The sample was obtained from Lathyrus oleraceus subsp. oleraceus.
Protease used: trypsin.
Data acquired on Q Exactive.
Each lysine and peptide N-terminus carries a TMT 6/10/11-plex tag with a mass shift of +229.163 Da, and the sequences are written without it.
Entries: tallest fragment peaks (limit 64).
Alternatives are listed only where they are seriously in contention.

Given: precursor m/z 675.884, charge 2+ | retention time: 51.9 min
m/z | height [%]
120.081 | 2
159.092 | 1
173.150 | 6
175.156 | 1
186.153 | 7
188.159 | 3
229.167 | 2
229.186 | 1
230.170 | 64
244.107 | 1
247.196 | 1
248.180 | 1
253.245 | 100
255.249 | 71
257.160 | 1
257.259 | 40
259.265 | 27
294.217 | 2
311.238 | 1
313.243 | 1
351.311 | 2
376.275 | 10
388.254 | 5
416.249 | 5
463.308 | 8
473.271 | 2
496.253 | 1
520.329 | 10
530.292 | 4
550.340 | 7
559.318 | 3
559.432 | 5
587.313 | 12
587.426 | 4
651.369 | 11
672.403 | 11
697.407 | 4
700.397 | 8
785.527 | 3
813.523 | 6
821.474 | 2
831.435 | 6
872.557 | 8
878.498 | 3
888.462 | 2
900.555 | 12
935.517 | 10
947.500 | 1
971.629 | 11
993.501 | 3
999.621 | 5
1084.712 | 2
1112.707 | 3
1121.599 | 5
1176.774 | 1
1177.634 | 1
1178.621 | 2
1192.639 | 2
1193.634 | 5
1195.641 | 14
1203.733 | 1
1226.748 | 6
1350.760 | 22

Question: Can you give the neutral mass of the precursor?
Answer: 1349.753 Da, which is the difference m/z − 1.00728 multiplied by 2.

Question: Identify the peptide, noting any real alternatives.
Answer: WGGGIMGSK - high

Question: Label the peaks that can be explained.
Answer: 159.092: immonium W; 230.170: intact tag; 376.275: y1; 388.254: a1; 416.249: b1; 463.308: y2; 473.271: b2; 520.329: y3; 530.292: b3; 559.318: a4; 587.313: b4; 651.369: y4; 672.403: a5; 700.397: b5; 821.474: y6; 831.435: b6; 878.498: y7; 888.462: b7; 935.517: y8; 1350.760: p
Probably co-isolated: KPESVLNTFSSK, 3+, precursor 675.40. Ions: 550.340: y3; 697.407: y4; 813.523: b3; 900.555: b4; 999.621: b5; 1112.707: b6; 1226.748: b7